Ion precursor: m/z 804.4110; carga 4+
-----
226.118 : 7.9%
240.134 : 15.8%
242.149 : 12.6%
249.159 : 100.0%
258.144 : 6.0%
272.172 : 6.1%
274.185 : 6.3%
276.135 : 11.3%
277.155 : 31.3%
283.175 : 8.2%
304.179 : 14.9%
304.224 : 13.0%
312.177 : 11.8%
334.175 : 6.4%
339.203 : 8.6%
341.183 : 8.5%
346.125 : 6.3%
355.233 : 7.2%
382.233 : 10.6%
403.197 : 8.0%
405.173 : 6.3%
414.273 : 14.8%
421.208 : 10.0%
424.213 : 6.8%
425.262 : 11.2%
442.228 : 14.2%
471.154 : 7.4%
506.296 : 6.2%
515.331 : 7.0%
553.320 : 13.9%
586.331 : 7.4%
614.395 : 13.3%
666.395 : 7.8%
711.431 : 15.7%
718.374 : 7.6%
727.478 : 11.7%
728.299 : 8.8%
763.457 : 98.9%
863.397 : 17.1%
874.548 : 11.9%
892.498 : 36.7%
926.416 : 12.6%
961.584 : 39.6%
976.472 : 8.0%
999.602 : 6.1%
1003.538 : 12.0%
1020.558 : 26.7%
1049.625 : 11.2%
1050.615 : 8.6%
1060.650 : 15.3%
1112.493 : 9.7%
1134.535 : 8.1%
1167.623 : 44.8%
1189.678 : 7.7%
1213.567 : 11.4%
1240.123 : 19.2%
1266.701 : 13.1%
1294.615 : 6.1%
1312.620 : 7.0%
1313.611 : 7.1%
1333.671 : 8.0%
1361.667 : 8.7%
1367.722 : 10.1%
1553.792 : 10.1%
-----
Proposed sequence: YLGSLTTPPC[Carboxymethyl]DEKVVWTVFQEPIQLHR (99%)
Modifications: carboxymethylation on C10
Elemental formula: C147H224N36O43S
Precursor error: -0.6 ppm
Matched intensity: 56%
Cleavages seen: 12 of 26
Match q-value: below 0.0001
Source protein: Carbonic anhydrase (CA4, F7ADG4)
Precursor neutral mass: 3213.615 Da
Residues whose order the peaks leave open: Y1-L2, L5-T7, P8-T17, P22-I23, H26-R27
Fragment assignments:
-----
226.118 : 7.9% <n/a>
240.134 : 15.8% <EK-H2O internal>
242.149 : 12.6% <IQ internal>
249.159 : 100.0% <a2>
258.144 : 6.0% <EK internal>
272.172 : 6.1% <n/a>
274.185 : 6.3% <n/a>
276.135 : 11.3% <FQ internal>
277.155 : 31.3% <b2>
283.175 : 8.2% <n/a>
304.179 : 14.9% <n/a>
304.224 : 13.0% <n/a>
312.177 : 11.8% <y2>
334.175 : 6.4% <b3>
339.203 : 8.6% <PIQ internal>
341.183 : 8.5% <n/a>
346.125 : 6.3% <n/a>
355.233 : 7.2% <IQL internal>
382.233 : 10.6% <y6++>
403.197 : 8.0% <b4-H2O>
405.173 : 6.3% <n/a>
414.273 : 14.8% <n/a>
421.208 : 10.0% <b4>
424.213 : 6.8% <n/a>
425.262 : 11.2% <y3>
442.228 : 14.2% <n/a>
471.154 : 7.4% <PPC[Carboxymethyl]D internal>
506.296 : 6.2% <n/a>
515.331 : 7.0% <n/a>
553.320 : 13.9% <y4>
586.331 : 7.4% <n/a>
614.395 : 13.3% <n/a>
666.395 : 7.8% <n/a>
711.431 : 15.7% <n/a>
718.374 : 7.6% <b7-H2O>
727.478 : 11.7% <n/a>
728.299 : 8.8% <n/a>
763.457 : 98.9% <y6>
863.397 : 17.1% <n/a>
874.548 : 11.9% <n/a>
892.498 : 36.7% <y7>
926.416 : 12.6% <n/a>
961.584 : 39.6% <n/a>
976.472 : 8.0% <n/a>
999.602 : 6.1% <n/a>
1003.538 : 12.0% <y8-NH3>
1020.558 : 26.7% <y8>
1049.625 : 11.2% <n/a>
1050.615 : 8.6% <n/a>
1060.650 : 15.3% <n/a>
1112.493 : 9.7% <n/a>
1134.535 : 8.1% <n/a>
1167.623 : 44.8% <y9>
1189.678 : 7.7% <n/a>
1213.567 : 11.4% <n/a>
1240.123 : 19.2% <y20++>
1266.701 : 13.1% <y10>
1294.615 : 6.1% <n/a>
1312.620 : 7.0% <n/a>
1313.611 : 7.1% <n/a>
1333.671 : 8.0% <n/a>
1361.667 : 8.7% <n/a>
1367.722 : 10.1% <n/a>
1553.792 : 10.1% <n/a>
-----

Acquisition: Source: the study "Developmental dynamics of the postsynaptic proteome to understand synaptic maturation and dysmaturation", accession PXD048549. The study covers Callithrix jacchus and Mus musculus. Experimental condition: health: normal; time: adult; extract: postsynaptic density fraction. Digestion of the proteins employed trypsin. Spectra were recorded on Q Exactive HF-X using HCD fragmentation.